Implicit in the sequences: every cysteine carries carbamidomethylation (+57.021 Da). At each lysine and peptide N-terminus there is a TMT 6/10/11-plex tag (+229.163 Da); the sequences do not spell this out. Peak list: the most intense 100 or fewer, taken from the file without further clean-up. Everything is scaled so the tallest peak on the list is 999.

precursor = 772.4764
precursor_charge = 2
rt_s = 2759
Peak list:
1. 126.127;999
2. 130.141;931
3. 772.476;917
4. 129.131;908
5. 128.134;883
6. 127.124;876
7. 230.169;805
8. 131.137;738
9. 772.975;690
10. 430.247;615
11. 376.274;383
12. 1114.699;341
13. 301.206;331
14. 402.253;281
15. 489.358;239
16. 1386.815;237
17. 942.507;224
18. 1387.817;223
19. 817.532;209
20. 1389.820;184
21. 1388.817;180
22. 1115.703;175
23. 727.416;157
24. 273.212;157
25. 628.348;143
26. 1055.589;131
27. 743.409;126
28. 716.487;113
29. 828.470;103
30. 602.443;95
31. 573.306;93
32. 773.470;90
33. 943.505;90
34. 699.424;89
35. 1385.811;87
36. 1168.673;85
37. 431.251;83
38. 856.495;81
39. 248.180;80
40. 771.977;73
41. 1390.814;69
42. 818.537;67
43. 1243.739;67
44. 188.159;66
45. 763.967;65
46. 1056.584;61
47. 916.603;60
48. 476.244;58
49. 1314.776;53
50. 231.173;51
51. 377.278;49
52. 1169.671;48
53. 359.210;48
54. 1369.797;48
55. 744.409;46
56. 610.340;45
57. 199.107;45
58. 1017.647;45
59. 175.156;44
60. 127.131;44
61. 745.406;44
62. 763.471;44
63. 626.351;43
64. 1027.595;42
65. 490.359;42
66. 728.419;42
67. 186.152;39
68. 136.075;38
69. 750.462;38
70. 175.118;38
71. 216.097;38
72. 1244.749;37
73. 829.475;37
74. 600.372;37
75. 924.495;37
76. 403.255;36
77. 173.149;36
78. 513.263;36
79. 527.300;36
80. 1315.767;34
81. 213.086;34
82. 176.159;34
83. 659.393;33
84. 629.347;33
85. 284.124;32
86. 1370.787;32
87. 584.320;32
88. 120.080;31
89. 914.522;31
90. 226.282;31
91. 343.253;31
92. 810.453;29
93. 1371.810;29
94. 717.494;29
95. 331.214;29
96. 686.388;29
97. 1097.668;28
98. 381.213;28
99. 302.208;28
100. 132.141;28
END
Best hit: AEPTVTNILK
ID confidence: 99%
Mods: only the fixed ones
Formula: C64[13C]8H124N14[15N]2O20
Backbone bonds with an ion: 9 of 9
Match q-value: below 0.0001
Protein match: Mediator of RNA polymerase II transcription subunit 24 (MED24, O75448)
Location: 413-422
Organism: Homo sapiens
Precursor neutral mass: 1542.938 Da
Peak labels:
* 126.127 = tag reporter
* 130.141 = tag reporter
* 772.476 = precursor²⁺
* 129.131 = tag reporter
* 128.134 = tag reporter
* 127.124 = tag reporter
* 230.169 = whole tag
* 131.137 = tag reporter
* 772.975 = precursor²⁺+i
* 430.247 = b2
* 376.274 = y1
* 1114.699 = y8
* 301.206 = b1
* 402.253 = a2
* 489.358 = y2
* 942.507 = b7
* 817.532 = y5
* 1115.703 = y8+i
* 727.416 = b5
* 273.212 = a1
* 628.348 = b4
* 1055.589 = b8
* 716.487 = y4
* 828.470 = b6
* 602.443 = y3
* 943.505 = b7+i
* 699.424 = a5
* 1168.673 = b9
* 431.251 = b2+i
* 818.537 = y5+i
* 1243.739 = y9
* 763.967 = precursor-NH3²⁺
* 1056.584 = b8+i
* 916.603 = y6
* 231.173 = whole tag+i
* 377.278 = y1+i
* 1169.671 = b9+i
* 610.340 = b4-H2O
* 199.107 = int. PT
* 1017.647 = y7
* 127.131 = tag reporter
* 763.471 = precursor-H2O²⁺
* 626.351 = int. PTVTNI
* 1027.595 = a8
* 490.359 = y2+i
* 728.419 = b5+i
* 216.097 = int. TN
* 1244.749 = y9+i
* 829.475 = b6+i
* 924.495 = b7-H2O
* 403.255 = a2+i
* 513.263 = int. PTVTN
* 527.300 = b3
* 629.347 = b4+i
* 810.453 = b6-H2O
* 717.494 = y4+i
* 1097.668 = y8-NH3
* 302.208 = b1+i
* 132.141 = tag reporter+i

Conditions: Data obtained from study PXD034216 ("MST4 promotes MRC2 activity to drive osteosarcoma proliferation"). This sample is of Homo sapiens origin. Sample conditions: strain: SaOS-2; material: osteosarcoma cells; tmt mix: MST4 overexpression and empty vector control, three replicates each. For digestion, trypsin was used. Fragmentation: HCD; instrument: Orbitrap Fusion.